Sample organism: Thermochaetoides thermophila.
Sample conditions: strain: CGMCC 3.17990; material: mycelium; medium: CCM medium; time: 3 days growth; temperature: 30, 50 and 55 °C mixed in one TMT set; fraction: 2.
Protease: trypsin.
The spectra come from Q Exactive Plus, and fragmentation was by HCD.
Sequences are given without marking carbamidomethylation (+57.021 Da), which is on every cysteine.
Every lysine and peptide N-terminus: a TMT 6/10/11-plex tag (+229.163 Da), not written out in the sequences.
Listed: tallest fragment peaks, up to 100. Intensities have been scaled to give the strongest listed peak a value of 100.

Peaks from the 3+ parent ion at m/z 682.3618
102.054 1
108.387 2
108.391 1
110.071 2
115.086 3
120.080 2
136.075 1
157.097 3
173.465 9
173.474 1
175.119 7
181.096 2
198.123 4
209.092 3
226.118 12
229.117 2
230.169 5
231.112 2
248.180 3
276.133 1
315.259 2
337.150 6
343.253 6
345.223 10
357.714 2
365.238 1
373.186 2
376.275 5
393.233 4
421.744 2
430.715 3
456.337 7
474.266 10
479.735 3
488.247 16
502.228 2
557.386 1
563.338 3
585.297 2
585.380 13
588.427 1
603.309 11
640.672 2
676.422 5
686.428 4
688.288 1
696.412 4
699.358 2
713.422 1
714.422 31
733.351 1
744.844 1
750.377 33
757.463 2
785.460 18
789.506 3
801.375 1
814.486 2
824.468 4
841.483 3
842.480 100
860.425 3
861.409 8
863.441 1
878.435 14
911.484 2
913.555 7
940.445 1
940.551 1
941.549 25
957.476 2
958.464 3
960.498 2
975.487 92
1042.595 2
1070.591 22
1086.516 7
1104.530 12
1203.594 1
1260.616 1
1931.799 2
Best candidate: LLEEAGVEPQFEEGIR (99%)
Chemical formula: C88[13C]4H146N21[15N]O30
Monoisotopic mass: 2044.0680 Da
Precursor error: -2.2 ppm
Cleavages seen: 14 of 15
Marked peaks: {"175.12": "y1", "345.22": "y3", "474.27": "y4", "603.31": "y5", "750.38": "y6", "878.44": "y7", "975.49": "y8", "488.25": "y8(2+)", "1104.53": "y9", "1203.59": "y10", "1260.62": "y11", "343.25": "b1", "456.34": "b2", "585.38": "b3", "714.42": "b4", "785.46": "b5", "842.48": "b6", "941.55": "b7", "1070.59": "b8", "585.30": "y5-18", "733.35": "y6-17", "860.43": "y7-18", "861.41": "y7-17", "430.72": "y7-18(2+)", "957.48": "y8-18", "958.46": "y8-17", "479.74": "y8-17(2+)", "1086.52": "y9-18", "696.41": "b4-18", "824.47": "b6-18", "315.26": "a1", "557.39": "a3", "686.43": "a4", "757.46": "a5", "814.49": "a6", "913.56": "a7", "1042.60": "a8", "157.10": "GV internal", "198.12": "PQ-28 internal", "226.12": "PQ internal", "229.12": "VE internal", "276.13": "QF internal", "373.19": "PQF internal", "502.23": "EPQF internal", "688.29": "PQFEEG internal", "102.05": "E immonium", "120.08": "F immonium", "230.17": "tag ion"}